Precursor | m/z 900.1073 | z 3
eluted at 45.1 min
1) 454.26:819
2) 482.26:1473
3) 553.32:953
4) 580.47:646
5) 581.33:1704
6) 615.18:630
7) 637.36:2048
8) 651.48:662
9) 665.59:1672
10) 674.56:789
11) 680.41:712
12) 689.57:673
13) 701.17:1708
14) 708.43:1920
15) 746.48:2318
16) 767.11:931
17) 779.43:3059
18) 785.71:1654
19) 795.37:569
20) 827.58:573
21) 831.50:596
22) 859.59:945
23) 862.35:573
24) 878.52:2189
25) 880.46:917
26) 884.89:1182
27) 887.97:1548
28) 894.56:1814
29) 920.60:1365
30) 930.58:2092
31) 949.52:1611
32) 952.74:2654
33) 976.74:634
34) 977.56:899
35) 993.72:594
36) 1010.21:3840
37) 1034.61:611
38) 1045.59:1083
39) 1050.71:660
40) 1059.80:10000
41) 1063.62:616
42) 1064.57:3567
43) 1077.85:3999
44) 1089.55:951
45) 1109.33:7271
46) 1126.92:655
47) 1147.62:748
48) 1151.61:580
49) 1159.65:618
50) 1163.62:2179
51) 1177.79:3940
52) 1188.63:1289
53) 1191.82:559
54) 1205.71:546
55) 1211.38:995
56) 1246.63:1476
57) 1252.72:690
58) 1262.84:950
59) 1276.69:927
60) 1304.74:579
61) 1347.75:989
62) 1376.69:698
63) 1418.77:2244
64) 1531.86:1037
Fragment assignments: 746.48 [y8+] | 859.59 [y9+ +I] | 930.58 [y10+ +A] | 1045.59 [y11+ +D] | 1376.69 [y14+ +AME] | 767.11 [y15++ +R] | 831.50 [y16++ +E] | 887.97 [y17++ +I] | 952.74 [y18++ +E] | 1010.21 [y19++ +D] | 1059.80 [y20++ +V] | 1109.33 [y21++ +V] | 1177.79 [y22++ +H] | 785.71 [y22+++] | 862.35 [y24+++ +TE] | 482.26 [b5+] | 581.33 [b6+ +V] | 680.41 [b7+ +V] | 795.37 [b8+ +D] | 827.58 [b15++] | 884.89 [b16++ +D] | 920.60 [b17++ +A] | 1262.84 [b25++] | 1050.71 [y20-H2O++] | 1304.74 [b12-H2O+] | 553.32 [a6+]
Possible sequences:
#1 GGTEHVVDEIERAMEDAIGGVSSALR | 99%
Mods: none
Molecular formula: C111H184N34O42S
Calculated monoisotopic mass: 2697.3028 Da
Error: -1.0 ppm
Neutral mass: 2697.300 Da
Residues the ladder does not order: T3-E4, A13-E15, G19-L25

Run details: Peptides were produced with trypsin as the protease. The spectra were recorded on Orbitrap Fusion Lumos. Fragment masses are of low resolution, good to about 0.5 m/z.